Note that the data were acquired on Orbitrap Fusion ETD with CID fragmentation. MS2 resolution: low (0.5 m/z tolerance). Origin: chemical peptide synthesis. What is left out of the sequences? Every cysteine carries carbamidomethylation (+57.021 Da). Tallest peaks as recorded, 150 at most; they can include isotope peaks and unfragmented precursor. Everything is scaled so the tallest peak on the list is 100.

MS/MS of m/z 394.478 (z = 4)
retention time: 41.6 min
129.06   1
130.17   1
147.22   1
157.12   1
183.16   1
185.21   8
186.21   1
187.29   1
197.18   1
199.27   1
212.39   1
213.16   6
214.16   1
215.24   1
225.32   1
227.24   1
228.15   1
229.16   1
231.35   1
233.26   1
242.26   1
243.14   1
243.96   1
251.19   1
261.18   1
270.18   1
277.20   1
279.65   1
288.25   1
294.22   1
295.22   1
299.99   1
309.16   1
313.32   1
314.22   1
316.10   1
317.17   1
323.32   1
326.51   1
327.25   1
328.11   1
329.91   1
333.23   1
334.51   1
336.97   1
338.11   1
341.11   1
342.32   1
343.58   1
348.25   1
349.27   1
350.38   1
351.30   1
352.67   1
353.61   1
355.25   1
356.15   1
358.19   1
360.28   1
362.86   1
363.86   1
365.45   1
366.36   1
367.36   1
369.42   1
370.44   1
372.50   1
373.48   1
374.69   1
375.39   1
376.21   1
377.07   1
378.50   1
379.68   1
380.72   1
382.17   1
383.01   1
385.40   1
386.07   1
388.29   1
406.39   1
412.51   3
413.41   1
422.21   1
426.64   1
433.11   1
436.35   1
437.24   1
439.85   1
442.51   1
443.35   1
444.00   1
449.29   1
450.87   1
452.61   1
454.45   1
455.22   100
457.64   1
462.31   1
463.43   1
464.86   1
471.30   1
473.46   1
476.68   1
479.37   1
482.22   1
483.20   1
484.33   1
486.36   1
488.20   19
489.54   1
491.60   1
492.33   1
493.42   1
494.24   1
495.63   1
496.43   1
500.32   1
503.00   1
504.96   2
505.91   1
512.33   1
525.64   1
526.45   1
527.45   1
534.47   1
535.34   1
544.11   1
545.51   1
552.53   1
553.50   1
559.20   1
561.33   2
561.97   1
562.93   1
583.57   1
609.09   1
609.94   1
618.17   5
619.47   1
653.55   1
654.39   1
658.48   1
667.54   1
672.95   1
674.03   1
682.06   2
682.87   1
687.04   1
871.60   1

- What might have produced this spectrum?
  1. IVGALLHFGNMKFK (confidence 99%)

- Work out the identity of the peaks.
  618.17,y10++
412.51,y10+++
488.20,y13+++
213.16,b2+
185.21,a2+
455.22,b9++ or y12+++